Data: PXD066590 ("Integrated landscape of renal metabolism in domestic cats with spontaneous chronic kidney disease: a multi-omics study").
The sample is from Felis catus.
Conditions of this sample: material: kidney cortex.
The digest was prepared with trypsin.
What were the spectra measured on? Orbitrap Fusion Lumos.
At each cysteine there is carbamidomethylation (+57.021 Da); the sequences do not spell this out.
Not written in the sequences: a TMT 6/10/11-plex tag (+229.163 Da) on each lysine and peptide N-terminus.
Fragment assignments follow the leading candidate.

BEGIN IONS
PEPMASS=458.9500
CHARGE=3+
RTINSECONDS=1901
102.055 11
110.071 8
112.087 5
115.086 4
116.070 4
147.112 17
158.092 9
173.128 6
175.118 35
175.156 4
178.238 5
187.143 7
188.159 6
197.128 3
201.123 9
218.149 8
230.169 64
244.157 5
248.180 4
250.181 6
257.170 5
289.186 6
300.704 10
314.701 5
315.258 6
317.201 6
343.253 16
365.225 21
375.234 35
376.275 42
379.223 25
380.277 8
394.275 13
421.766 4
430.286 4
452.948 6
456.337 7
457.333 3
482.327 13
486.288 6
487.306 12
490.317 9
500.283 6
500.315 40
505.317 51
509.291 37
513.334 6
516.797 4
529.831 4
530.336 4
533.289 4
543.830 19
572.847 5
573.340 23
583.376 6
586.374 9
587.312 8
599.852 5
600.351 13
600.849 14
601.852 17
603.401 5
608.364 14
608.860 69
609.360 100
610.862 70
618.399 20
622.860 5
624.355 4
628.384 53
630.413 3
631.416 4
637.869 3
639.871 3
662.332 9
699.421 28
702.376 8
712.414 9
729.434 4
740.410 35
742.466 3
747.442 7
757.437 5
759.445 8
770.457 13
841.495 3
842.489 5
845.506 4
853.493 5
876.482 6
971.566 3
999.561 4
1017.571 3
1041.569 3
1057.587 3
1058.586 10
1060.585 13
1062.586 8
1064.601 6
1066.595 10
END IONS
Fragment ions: y1 (376.275) | y2 (505.317) | y3 (618.399) | y4 (747.442) | y5 (876.482) | y6^2+ (516.797) | b1 (343.253) | b2^2+ (250.181) | b3^2+ (314.701) | b4 (757.437) | b4^2+ (379.223) | b6 (999.561) | b6^2+ (500.283) | y2-18 (487.306) | y2-18^2+ (244.157) | y4-18 (729.434) | b2-17 (482.327) | b4-17 (740.410) | b5-17 (853.493) | a1 (315.258) | a6 (971.566) | precursor-18^3+ (452.948) | E immonium (102.055) | R-17 immonium (112.087) | whole tag (230.169)
Leading candidate: LREEIEK
Est. probability: 0.98
Could also be: none
Elemental formula: C55[13C]8H109N13[15N]2O18 | Calculated monoisotopic mass: 1373.8284 Da | Share of listed intensity explained: 28% | Measured neutral mass: 1373.828 Da | Residues the ladder does not order: none